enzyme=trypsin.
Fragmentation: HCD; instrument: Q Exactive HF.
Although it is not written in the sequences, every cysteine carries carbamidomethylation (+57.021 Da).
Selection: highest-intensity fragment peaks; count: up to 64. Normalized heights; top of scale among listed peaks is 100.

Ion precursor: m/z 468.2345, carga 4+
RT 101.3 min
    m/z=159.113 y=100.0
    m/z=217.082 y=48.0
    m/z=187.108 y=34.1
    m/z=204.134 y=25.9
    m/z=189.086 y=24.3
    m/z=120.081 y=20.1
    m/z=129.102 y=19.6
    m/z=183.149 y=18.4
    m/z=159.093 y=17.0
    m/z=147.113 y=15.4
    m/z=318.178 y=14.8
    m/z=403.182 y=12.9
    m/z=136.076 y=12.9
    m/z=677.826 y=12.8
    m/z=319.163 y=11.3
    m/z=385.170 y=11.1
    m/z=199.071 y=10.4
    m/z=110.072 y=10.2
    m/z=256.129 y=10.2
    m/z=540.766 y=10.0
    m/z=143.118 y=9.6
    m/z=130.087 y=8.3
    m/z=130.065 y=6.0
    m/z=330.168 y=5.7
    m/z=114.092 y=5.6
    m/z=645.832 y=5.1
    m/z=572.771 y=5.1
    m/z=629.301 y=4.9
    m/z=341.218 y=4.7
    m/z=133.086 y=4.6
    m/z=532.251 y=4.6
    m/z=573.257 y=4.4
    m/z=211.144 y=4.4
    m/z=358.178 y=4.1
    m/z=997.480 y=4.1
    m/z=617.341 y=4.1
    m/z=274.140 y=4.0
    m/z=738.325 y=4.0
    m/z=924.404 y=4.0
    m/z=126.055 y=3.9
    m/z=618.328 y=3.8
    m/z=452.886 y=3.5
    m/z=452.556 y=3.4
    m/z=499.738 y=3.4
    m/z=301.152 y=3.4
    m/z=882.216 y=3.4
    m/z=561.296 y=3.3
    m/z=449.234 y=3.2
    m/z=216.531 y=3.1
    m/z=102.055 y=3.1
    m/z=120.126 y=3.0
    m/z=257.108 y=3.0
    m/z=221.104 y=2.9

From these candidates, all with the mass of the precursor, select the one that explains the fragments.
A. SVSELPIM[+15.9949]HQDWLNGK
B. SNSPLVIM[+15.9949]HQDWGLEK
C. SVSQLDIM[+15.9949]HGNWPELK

Answer: A
Matches (b and y ions) = 11 for A, 1 for B and 4 for C.

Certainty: high
Ion assignments: 147.113 = y1; 204.134 = y2; 318.178 = y3; 617.341 = y5; 997.480 = y8; 572.771 = y9²⁺; 629.301 = y10²⁺; 677.826 = y11²⁺; 187.108 = b2; 274.140 = b3; 403.182 = b4; 129.102 = y1-H2O; 130.087 = y1-NH3; 301.152 = y3-NH3; 358.178 = y6-NH3²⁺; 540.766 = y9-CH4SO²⁺; 645.832 = y11-CH4SO²⁺; 256.129 = b3-H2O; 385.170 = b4-H2O; 159.113 = a2; 183.149 = int LP-CO; 189.086 = int SE-CO; 199.071 = int SE-H2O; 211.144 = int LP; 217.082 = int SE; 330.168 = int SEL; 738.325 = int PIM[+15.9949]HQD; 102.055 = imm E; 110.072 = imm H; 159.093 = imm W